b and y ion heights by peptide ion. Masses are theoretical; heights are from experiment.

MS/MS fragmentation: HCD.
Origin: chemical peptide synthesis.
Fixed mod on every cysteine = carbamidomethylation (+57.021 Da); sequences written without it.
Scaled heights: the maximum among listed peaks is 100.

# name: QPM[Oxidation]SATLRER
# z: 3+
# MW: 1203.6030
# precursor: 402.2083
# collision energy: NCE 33
mass/charge	Int.	assignment
674.3944	2	y5
538.7795	3	y9(2+)
490.2531	23	y8(2+)
460.2627	1	y3
416.7354	100	y7(2+)
373.2194	37	y6(2+)
337.7008	27	y5(2+)
304.1616	7	y2
287.1770	6	y4(2+)
230.6350	1	y3(2+)
175.1190	35	y1

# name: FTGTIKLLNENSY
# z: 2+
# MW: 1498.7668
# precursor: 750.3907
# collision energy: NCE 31
mass/charge	Int.	assignment
1251.6580	28	y11
1231.6681	14	b11
1117.6252	21	b10
1093.5887	8	y9
988.5826	29	b9
980.5048	23	y8
874.5397	41	b8
761.4556	44	b7
659.8537	10	b12(2+)
648.3715	15	b6
520.2766	16	b5
407.1925	30	b4
383.1561	13	y3
306.1448	8	b3
269.1132	100	y2
249.1234	88	b2
182.0812	66	y1

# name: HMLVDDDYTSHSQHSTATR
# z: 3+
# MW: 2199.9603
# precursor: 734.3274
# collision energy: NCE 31
mass/charge	Int.	assignment
1375.6349	5	y12
1212.5715	16	y11
1177.4830	3	b10
1111.5239	21	y10
1090.4509	5	b9
1032.4580	34	y18(2+)
1024.4918	30	y9
989.4033	4	b8
966.9377	85	y17(2+)
910.3957	38	y16(2+)
887.4330	48	y8
860.8615	31	y15(2+)
826.3400	13	b7
803.3480	13	y14(2+)
800.4009	22	y7
745.8346	13	y13(2+)
711.3130	3	b6
701.2906	4	b12(2+)
688.3211	23	y12(2+)
672.3423	31	y6
606.7894	13	y11(2+)
596.2861	5	b5
556.2656	15	y10(2+)
535.2834	28	y5
512.7496	17	y9(2+)
481.2592	10	b4
448.2514	9	y4
444.2201	6	y8(2+)
382.1907	21	b3
347.2037	6	y3
336.6748	3	y6(2+)
276.1666	5	y2
269.1067	100	b2
175.1190	16	y1

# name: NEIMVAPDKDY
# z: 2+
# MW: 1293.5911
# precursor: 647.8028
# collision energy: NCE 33
mass/charge	Int.	assignment
1051.5128	11	y9
938.4288	23	y8
807.3883	15	y7
708.3199	56	y6
637.2828	98	y5
587.2858	3	b5
540.2300	7	y4
488.2173	12	b4
425.2031	27	y3
357.1768	76	b3
319.1450	1	y5(2+)
297.1081	3	y2
244.0928	100	b2
182.0812	12	y1

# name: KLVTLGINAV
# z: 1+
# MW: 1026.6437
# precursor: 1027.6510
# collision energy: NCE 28
mass/charge	Int.	assignment
910.5720	64	b9
839.5349	37	b8
725.4920	100	b7
687.4036	15	y7
612.4079	26	b6
586.3559	11	y6
555.3865	51	b5
473.2718	6	y5
442.3024	15	b4
341.2547	9	b3
303.1663	5	y3

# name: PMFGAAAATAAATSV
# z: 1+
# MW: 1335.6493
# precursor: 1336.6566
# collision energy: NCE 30
mass/charge	Int.	assignment
960.4608	24	b11
889.4236	19	b10
818.3865	32	b9
717.3389	48	b8
646.3018	100	b7
575.2646	48	b6
504.2275	48	b5
376.1689	24	b3
229.1005	16	b2

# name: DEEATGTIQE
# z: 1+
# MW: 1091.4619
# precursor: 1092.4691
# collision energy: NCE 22
mass/charge	Int.	assignment
945.4160	49	b9
848.3996	14	y8
817.3574	100	b8
719.3570	28	y7
704.2733	86	b7
648.3199	67	y6
603.2256	14	b6
547.2722	40	y5
546.2042	21	b5
490.2508	12	y4
445.1565	9	b4
389.2031	14	y3
374.1194	5	b3
276.1190	21	y2

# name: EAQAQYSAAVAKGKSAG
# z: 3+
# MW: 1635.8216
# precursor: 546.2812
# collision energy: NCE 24
mass/charge	Int.	assignment
1109.5950	1	y12
946.5316	2	y11
859.4996	1	y10
788.4625	2	y9
754.3968	1	y16(2+)
718.8782	17	y15(2+)
717.4254	2	y8
654.8489	80	y14(2+)
619.3304	53	y13(2+)
618.3569	5	y7
555.3011	100	y12(2+)
547.3198	2	y6
528.2413	1	b5
473.7694	39	y11(2+)
430.2534	7	y10(2+)
419.2249	3	y5
400.1827	3	b4
394.7349	3	y9(2+)
359.2163	1	y8(2+)
329.1456	7	b3
309.6821	1	y7(2+)
234.1084	1	y3
201.0870	5	b2

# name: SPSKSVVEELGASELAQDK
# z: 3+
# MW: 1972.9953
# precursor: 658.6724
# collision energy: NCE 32
mass/charge	Int.	assignment
1184.6157	2	b12
1160.5793	3	y11
1113.5786	4	b11
1056.5571	5	b10
1031.5367	14	y10
943.4731	51	b9
918.4527	100	y9
914.4521	2	b18(2+)
861.4312	24	y8
814.4305	17	b8
792.9094	8	b16(2+)
790.3941	55	y7
757.3909	2	b15(2+)
703.3621	20	y6
685.3879	20	b7
592.8115	2	b12(2+)
586.3195	9	b6
574.3195	33	y5
557.2930	7	b11(2+)
528.7822	5	b10(2+)
516.2720	2	y10(2+)
487.2511	4	b5
472.2402	21	b9(2+)
461.2354	37	y4
407.7189	8	b8(2+)
400.2191	5	b4
395.7007	3	y7(2+)
390.1983	14	y3
343.1976	4	b7(2+)
272.1241	2	b3
262.1397	13	y2
244.1292	3	b5(2+)
185.0921	10	b2
147.1128	11	y1

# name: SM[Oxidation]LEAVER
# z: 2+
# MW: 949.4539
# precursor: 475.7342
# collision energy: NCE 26
mass/charge	Int.	assignment
716.3937	100	y6
603.3097	47	y5
477.2014	2	b4
474.2671	30	y4
432.2182	5	y7(2+)
403.2299	7	y3
358.7005	1	y6(2+)
348.1588	11	b3
304.1616	6	y2
235.0747	47	b2
175.1190	7	y1

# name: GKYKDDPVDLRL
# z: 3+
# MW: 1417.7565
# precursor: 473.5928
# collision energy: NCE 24
mass/charge	Int.	assignment
942.4891	4	y8
827.4622	2	y7
804.3887	6	b7
712.4352	62	y6
707.3359	25	b6
617.3273	62	y10(2+)
615.3824	13	y5
592.3090	4	b5
535.7957	4	y9(2+)
516.3140	90	y4
509.7456	17	b9(2+)
477.2820	2	b4
452.2322	29	b8(2+)
414.2347	4	y7(2+)
402.6980	25	b7(2+)
401.2871	33	y3
356.7213	57	y6(2+)
354.1716	100	b6(2+)
349.1870	2	b3
296.6581	3	b5(2+)
288.2030	3	y2
186.1237	17	b2

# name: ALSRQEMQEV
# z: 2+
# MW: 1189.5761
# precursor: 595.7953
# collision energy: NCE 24
mass/charge	Int.	assignment
1073.5044	27	b9
1006.4622	19	y8
944.4619	100	b8
816.4033	65	b7
685.3628	34	b6
560.2768	4	y9(2+)
556.3202	5	b5
537.2559	99	b9(2+)
506.2279	5	y4
472.7346	41	b8(2+)
428.2616	5	b4
408.7053	5	b7(2+)
375.1874	19	y3
272.1605	3	b3
247.1288	23	y2
185.1284	12	b2
118.0863	11	y1

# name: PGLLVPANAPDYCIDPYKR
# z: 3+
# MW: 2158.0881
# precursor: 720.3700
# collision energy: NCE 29
mass/charge	Int.	assignment
1679.7847	2	y14
1511.6947	2	y12
1397.6519	4	y11
1326.6147	37	y10
1229.5619	5	y9
1114.5350	8	y8
1045.5676	2	b11
1031.5249	2	y18(2+)
951.4717	9	y7
946.4722	3	y16(2+)
889.9302	14	y15(2+)
840.3959	100	y14(2+)
833.4880	2	b9
791.8696	6	y13(2+)
791.4410	7	y6
762.4509	2	b8
756.3510	6	y12(2+)
699.3295	7	y11(2+)
678.3569	10	y5
663.8110	20	y10(2+)
648.4079	2	b7
563.3300	58	y4
557.7711	5	y8(2+)
480.3181	39	b5
476.2395	2	y7(2+)
466.2773	2	y3
381.2496	65	b4
339.6821	1	y5(2+)
303.2139	2	y2
282.1686	5	y4(2+)
268.1656	63	b3
175.1190	10	y1
155.0815	24	b2